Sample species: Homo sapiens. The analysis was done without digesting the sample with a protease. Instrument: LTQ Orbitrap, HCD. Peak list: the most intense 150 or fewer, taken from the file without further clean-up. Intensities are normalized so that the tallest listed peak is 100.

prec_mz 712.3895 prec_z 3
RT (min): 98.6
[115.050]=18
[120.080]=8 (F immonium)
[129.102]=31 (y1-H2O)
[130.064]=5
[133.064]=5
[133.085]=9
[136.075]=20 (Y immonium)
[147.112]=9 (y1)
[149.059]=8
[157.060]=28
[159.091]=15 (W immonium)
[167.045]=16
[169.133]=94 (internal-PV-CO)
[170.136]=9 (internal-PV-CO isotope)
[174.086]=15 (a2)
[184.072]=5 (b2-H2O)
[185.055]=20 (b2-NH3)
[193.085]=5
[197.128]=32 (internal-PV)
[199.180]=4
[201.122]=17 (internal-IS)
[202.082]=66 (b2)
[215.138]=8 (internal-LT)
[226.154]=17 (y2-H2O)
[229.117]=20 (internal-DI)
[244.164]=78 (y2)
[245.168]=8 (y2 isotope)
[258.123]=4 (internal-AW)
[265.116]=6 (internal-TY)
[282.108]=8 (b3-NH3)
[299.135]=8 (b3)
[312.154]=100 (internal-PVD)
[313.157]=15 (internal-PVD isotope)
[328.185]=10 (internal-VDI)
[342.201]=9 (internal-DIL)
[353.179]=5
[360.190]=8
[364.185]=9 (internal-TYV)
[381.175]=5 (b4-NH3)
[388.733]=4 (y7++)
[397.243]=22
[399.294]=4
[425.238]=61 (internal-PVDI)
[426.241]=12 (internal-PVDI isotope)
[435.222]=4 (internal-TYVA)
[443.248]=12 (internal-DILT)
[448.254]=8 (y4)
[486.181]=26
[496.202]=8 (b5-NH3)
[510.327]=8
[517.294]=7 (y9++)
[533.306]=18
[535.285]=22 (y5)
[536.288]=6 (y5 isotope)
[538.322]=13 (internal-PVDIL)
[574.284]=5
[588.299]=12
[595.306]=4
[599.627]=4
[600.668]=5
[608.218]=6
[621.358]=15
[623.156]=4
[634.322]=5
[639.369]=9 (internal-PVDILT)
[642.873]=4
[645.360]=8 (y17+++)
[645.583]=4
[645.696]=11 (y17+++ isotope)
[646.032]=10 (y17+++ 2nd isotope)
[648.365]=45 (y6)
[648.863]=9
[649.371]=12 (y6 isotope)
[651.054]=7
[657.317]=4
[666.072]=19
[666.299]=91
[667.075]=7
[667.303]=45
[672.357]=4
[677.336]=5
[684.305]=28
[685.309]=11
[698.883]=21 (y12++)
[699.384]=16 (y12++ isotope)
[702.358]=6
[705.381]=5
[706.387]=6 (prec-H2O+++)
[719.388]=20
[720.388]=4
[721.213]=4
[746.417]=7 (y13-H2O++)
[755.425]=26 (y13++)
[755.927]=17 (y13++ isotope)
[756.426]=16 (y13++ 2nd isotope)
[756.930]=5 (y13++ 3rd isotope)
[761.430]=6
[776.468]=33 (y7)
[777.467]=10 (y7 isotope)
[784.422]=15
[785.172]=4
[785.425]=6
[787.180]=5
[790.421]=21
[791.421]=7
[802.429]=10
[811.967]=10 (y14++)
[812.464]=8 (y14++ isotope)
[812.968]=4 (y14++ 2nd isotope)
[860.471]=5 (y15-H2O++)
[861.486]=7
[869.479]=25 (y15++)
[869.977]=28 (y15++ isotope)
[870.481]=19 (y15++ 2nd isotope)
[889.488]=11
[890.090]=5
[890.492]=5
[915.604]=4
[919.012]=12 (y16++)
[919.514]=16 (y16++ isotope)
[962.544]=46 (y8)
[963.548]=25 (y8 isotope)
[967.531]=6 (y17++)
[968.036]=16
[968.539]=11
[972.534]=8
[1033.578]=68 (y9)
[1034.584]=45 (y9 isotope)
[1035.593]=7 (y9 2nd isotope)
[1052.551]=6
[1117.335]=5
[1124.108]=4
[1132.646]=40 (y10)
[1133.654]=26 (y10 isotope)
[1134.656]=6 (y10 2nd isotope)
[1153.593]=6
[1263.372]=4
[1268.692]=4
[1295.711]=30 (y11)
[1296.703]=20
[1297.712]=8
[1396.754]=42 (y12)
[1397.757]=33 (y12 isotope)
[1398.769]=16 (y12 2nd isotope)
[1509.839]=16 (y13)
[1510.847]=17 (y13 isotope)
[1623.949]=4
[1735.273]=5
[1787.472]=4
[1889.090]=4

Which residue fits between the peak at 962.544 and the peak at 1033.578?
Delta = 71.034; match: alanine (A) (residue mass 71.037).

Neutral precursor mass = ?
M = (m/z − 1.00728) × 3 = 2134.147 Da.

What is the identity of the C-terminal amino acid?
K = lysine.

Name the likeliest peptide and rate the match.
SNPVDILTYVAWKISGFPK [0.99]